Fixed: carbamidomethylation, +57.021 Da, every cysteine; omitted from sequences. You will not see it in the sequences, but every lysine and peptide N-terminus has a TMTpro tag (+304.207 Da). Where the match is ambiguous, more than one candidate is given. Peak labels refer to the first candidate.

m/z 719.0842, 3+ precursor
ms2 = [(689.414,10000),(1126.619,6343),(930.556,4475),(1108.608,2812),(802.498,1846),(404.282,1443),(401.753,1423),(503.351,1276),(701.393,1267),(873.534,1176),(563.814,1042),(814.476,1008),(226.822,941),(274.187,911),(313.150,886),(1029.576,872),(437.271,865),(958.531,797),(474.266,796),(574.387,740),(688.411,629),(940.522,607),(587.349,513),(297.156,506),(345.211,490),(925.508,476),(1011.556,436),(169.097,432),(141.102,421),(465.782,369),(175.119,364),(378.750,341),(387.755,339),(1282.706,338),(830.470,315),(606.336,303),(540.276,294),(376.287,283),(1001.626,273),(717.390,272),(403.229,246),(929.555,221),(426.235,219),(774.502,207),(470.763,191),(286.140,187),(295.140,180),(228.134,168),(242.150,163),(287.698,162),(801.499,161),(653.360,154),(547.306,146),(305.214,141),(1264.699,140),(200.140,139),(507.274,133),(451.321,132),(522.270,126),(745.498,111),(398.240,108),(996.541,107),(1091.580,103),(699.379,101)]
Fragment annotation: none made
Possible identities: unknown

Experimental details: Peptides were generated by digestion with trypsin. Which instrument? Orbitrap Fusion Lumos.